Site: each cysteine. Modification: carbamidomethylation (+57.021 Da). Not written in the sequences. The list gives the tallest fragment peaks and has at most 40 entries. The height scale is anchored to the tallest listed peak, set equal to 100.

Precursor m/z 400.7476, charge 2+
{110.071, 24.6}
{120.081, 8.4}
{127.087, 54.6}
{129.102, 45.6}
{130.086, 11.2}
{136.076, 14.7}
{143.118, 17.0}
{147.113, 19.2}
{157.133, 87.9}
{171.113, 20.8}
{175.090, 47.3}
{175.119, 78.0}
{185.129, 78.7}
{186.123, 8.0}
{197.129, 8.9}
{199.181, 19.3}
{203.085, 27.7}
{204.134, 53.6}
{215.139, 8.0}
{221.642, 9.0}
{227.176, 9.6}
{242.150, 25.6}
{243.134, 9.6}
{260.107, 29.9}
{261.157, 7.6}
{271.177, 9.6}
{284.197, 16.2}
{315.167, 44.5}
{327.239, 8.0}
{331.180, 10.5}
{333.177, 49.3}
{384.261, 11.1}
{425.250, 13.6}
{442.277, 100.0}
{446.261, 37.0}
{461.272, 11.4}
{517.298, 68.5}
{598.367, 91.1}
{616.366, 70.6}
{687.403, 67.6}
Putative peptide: IAVAIEGK [99%]
PTMs: none; Chemical formula: C36H65N9O11; Theoretical neutral mass: 799.4804 Da; Error: +0.4 ppm; Explained intensity: 55%; Bonds covered: 7 of 7; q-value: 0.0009; Source protein: Iron-sulfur cluster carrier protein (GQ588_01685, A0A857DFI4); Residues whose order the peaks leave open: none
Peak identities:
a2	157.133
b2	185.129
y6	616.366
y5	517.298
y7	687.403
y2	204.134
y3	333.177
y1-H2O	129.102
y3-H2O	315.167
y4	446.261
int. AVA	242.150
int. AV	171.113
y1	147.113
int. AV-CO	143.118
b3	284.197
y1-NH3	130.086
int. IE	243.134
int. IE-CO	215.139
y2-H2O	186.123

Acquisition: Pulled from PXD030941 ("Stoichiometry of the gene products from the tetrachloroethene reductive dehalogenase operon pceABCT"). Sample species: Dehalobacter restrictus. The proteins had been digested by trypsin. The measurements used Orbitrap Exploris 480 as the mass spectrometer and HCD for fragmentation.